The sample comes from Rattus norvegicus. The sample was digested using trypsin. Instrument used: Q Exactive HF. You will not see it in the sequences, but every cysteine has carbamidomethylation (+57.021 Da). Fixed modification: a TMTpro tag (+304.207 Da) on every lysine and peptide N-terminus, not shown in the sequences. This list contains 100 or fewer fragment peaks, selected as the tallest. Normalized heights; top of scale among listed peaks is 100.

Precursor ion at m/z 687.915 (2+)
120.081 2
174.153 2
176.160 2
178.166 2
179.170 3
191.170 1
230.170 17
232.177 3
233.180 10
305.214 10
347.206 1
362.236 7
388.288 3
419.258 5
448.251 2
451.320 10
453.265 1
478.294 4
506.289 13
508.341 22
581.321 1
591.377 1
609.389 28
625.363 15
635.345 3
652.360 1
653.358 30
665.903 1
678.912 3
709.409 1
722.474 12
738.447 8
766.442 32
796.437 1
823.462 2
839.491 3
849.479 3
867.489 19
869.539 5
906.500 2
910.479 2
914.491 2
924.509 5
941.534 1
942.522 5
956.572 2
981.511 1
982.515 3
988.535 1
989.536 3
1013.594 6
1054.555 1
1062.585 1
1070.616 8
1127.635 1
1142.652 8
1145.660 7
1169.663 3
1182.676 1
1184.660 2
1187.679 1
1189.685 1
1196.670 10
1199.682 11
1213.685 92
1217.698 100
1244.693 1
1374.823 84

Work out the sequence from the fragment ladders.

Precursor at m/z 687.915 and 2+, hence neutral mass 1373.815 Da.

From the C-terminus, the y series, with water plus one proton (19.018) as its origin:
y1 451.320: +432.302 = K(+304.21)
y2 508.341: +57.021 = G
y3 609.389: +101.048 = T
y4 722.474: +113.085 = L/I
y5 869.539: +147.065 = F
y6 956.572: +87.033 = S
y7 1013.594: +57.022 = G
Gap between the last y ion and the whole peptide (MH+): 361.23 = G with the terminal +304.21

b series read N-terminus first; origin at a proton (1.007):
b1 362.236: +361.229 = G with the terminal +304.21
b2 419.258: +57.022 = G
b3 506.289: +87.031 = S
b4 653.358: +147.069 = F
b5 766.442: +113.084 = L/I
b6 867.489: +101.047 = T
b7 924.509: +57.020 = G
Mass difference, last b ion to MH+ minus H2O: 432.30 = K(+304.21)

Match: GGSFLTGK, calculated mass 1373.816 Da. These steps cannot tell L from I.

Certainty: 99%
Interpreted peaks: y1 +K at 451.32, y2 +G at 508.34, y3 +T at 609.39, y4 +L at 722.47, y5 +F at 869.54, y6 +S at 956.57, y7 +G at 1013.59, b1 +G at 362.24, b2 +G at 419.26, b3 +S at 506.29, b4 +F at 653.36, b5 +L at 766.44, b6 +T at 867.49, b7 +G at 924.51, y3-H2O at 591.38, b4-H2O at 635.35, b6-H2O at 849.48, b7-H2O at 906.50, a3 at 478.29, a4 at 625.36, a5 at 738.45, a6 at 839.49, precursor-H2O^2 at 678.91, precursor at 1374.82, Imm-F at 120.08, cleaved tag at 305.21